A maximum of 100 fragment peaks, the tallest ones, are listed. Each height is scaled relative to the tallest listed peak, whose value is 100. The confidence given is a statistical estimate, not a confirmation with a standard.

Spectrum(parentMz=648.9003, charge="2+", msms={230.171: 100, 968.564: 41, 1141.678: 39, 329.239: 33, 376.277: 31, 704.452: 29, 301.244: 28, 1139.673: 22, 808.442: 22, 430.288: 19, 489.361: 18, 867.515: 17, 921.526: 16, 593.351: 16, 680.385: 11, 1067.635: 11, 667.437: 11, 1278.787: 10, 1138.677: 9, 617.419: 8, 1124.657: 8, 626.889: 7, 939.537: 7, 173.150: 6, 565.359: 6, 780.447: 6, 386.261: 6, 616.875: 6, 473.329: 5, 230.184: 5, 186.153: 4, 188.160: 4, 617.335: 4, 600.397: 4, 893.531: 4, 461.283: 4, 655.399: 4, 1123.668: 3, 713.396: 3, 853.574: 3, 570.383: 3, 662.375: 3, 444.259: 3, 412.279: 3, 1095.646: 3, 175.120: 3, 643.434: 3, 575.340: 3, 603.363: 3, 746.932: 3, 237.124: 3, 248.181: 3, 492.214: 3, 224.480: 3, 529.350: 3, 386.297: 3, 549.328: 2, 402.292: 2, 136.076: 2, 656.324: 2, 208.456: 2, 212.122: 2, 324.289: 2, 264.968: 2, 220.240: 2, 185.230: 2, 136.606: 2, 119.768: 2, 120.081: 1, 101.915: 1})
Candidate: [+229.1629]-VTYSQLK[+229.1629]
P(correct): 99%
Lower-ranked matches: none close
Mods: a TMT 6/10/11-plex tag on the N-terminus and a TMT 6/10/11-plex tag on K7; Elemental formula: C54[13C]8H103N11[15N]2O16; Calculated mass: 1295.7855 Da; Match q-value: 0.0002; Neutral mass: 1295.786 Da
Labelled peaks:
136.076: immonium Y
230.171: intact tag
301.244: a1
329.239: b1
376.277: y1
402.292: a2
412.279: b2-H2O
430.288: b2
489.361: y2
565.359: a3
575.340: b3-H2O
593.351: b3
600.397: y3-NH3
617.419: y3
662.375: b4-H2O
680.385: b4
704.452: y4
780.447: a5
808.442: b5
867.515: y5
893.531: a6
921.526: b6
968.564: y6

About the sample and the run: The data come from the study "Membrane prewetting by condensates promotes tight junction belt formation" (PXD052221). Organism: Canis lupus familiaris. The proteins had been digested by trypsin. Mass spectrometer used: Orbitrap Fusion Lumos.